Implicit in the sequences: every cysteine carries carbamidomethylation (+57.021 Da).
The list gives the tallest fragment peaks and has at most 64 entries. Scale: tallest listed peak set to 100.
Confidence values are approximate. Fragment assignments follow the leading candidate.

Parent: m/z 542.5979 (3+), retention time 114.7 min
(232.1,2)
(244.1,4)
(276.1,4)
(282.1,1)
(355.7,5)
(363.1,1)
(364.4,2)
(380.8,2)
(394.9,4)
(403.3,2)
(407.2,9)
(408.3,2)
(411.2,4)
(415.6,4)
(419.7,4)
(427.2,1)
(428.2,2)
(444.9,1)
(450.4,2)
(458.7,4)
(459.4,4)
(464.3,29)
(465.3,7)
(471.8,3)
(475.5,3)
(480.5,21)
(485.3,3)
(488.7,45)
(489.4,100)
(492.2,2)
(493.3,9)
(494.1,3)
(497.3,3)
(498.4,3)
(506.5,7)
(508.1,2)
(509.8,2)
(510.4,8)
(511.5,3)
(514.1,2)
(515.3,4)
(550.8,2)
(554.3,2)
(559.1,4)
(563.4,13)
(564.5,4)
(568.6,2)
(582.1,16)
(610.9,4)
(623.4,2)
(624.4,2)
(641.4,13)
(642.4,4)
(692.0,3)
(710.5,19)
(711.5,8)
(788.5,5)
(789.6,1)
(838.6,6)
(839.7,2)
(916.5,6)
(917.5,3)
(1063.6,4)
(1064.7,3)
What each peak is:
407.2 y3+ +YPK
464.3 y4+ +G
563.4 y5+ +V
710.5 y6+ +F
355.7 y6++
838.6 y7+ +Q
419.7 y7++
559.1 y9++ +MF
510.4 b4+
641.4 b5+ +M
788.5 b6+ +F
394.9 b6++
916.5 b7+ +Q
1063.6 b8+ +F
582.1 b9++ +V
692.0 b11++ +GY
493.3 y8++ or b4-NH3+
408.3 y3+ 13C
465.3 y4+ 13C
511.5 b4+ 13C
564.5 y5+ 13C
642.4 b5+ 13C
711.5 y6+ 13C
789.6 b6+ 13C
839.7 y7+ 13C
917.5 b7+ 13C
1064.7 b8+ 13C
Proposed peptides:
1. FSFQMFQFVGYPK, probability 99%
Mods: none | Theoretical neutral mass: 1624.7748 Da | Precursor error: -1.8 ppm | Bond coverage: 8 of 12 | Neutral mass: 1624.772 Da | Order not fixed by the main ion series: F1-Q4, P12-K13

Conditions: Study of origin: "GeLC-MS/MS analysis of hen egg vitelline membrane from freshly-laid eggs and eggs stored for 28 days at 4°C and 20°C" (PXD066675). The analysed material came from Gallus gallus. The study asks how the proteome of the hen egg vitelline membrane changes during 28 days of egg storage at 4 °C and at 20 °C. Membranes from freshly laid eggs and from stored eggs were pooled (six pools of four eggs per condition) and analysed by label-free GeLC-MS/MS in technical triplicate. Sample conditions: strain: Lohmann Tradition laying hens; material: egg vitelline membrane; time: 28 days storage; treatment: storage at 20 °C. Enzymatic digestion was performed using trypsin. The experiment used LTQ Orbitrap Velos as its mass spectrometer. MS2 resolution: low (0.5 m/z tolerance).